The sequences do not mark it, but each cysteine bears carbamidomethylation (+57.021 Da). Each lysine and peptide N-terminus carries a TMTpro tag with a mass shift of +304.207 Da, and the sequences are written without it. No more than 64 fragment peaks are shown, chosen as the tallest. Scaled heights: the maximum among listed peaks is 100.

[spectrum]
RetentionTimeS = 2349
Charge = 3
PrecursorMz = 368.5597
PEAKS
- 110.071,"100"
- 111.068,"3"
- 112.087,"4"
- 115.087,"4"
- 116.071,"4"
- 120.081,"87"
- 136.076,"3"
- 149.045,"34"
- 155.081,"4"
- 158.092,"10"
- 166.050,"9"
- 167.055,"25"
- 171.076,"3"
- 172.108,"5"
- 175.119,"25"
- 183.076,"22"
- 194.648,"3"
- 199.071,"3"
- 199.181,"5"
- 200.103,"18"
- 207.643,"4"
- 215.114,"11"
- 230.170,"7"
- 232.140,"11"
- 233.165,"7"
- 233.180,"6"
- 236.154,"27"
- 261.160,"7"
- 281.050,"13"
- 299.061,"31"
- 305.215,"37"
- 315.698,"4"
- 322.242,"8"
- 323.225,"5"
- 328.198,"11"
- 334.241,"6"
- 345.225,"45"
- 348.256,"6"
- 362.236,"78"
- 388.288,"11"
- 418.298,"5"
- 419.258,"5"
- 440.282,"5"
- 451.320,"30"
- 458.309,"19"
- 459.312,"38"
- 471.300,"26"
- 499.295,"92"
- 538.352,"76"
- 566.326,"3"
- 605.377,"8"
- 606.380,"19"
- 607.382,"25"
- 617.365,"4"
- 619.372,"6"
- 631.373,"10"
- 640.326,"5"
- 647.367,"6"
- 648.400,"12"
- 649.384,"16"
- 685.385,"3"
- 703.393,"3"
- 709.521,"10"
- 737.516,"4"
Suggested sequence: GHFLLGR
Conf.: very high
Other possibilities: none in contention
Formula: C45[13C]7H83N13[15N]2O11
Error: +0.1 ppm
Intensity explained: 51%
Backbone bonds with an ion: 6 of 6
Protein match: Regulator of microtubule dynamics protein 3 (Rmdn3, Q66H15)
Organism: Rattus norvegicus
Measured neutral mass: 1102.657 Da
Order not fixed by the main ion series: none
Peak annotations: 110.071 imm. H | 112.087 imm. R-NH3 | 120.081 imm. F | 158.092 y1-NH3 | 175.119 y1 | 215.114 y2-NH3 | 232.140 y2 | 233.165 int(FL-CO) | 261.160 int(FL) | 305.215 cleaved tag | 328.198 y3-NH3 | 334.241 a1 | 345.225 y3 | 362.236 b1 | 458.309 y4 | 471.300 a2 | 499.295 b2 | 605.377 y5

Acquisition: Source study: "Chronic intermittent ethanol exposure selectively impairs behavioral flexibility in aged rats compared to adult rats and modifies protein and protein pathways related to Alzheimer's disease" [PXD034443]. Derived from Rattus norvegicus. Recorded for this sample: material: hippocampus; time: aged (70 weeks old at start); tmt mix: ethanol gavage and water gavage rats; fraction: 15. The digesting enzyme was trypsin. Recorded on Q Exactive HF.